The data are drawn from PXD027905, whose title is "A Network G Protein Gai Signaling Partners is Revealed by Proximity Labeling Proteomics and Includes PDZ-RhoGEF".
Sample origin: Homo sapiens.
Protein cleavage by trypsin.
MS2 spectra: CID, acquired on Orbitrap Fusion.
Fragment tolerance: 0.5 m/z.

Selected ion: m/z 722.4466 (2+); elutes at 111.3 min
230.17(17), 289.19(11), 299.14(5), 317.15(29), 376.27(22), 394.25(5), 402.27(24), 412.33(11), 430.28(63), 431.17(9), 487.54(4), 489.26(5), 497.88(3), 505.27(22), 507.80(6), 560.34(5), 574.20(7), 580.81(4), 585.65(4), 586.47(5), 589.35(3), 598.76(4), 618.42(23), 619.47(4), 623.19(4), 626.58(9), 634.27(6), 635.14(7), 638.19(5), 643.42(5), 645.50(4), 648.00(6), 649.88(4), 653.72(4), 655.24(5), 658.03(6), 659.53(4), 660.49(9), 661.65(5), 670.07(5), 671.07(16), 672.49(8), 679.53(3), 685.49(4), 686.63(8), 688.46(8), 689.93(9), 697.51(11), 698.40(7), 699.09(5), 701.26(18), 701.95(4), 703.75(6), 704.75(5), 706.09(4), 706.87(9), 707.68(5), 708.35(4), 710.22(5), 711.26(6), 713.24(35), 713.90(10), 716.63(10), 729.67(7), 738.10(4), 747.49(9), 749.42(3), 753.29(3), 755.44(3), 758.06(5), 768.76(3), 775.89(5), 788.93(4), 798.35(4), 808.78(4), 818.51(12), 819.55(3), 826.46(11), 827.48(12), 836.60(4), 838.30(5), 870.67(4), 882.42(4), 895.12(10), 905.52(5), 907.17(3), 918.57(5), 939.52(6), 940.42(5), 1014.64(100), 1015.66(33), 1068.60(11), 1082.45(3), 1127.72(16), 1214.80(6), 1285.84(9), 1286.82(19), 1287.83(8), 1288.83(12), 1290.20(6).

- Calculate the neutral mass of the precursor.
  The calculation (m/z − 1.00728) × 2 returns 1442.879 Da.

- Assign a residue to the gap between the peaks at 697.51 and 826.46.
  Taking the difference yields 128.95, in agreement with glutamate (E), residue mass 129.04.

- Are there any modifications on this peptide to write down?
  Yep: a TMT 6/10/11-plex tag on the N-terminus and a TMT 6/10/11-plex tag on K9.

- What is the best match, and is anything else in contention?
  [TMT6plex]-SLPVAEIEK[TMT6plex] (0.99)

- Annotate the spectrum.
  289.19 (a1) | 317.15 (b1) | 376.27 (y1) | 402.27 (a2) | 412.33 (b2-H2O) | 430.28 (b2) | 431.17 (b2 iso1) | 505.27 (y2) | 618.42 (y3) | 619.47 (y3 iso1) | 697.51 (b5) | 713.24 (parent-H2O++) | 747.49 (y4) | 818.51 (y5) | 819.55 (y5 iso1) | 826.46 (b6) | 939.52 (b7) | 940.42 (b7 iso1) | 1014.64 (y7) | 1015.66 (y7 iso1) | 1068.60 (b8) | 1127.72 (y8)

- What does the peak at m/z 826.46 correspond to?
  Peak m/z 826.46 -> b6: the first 6 residues (SLPVAE), charge 1+.

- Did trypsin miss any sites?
  None.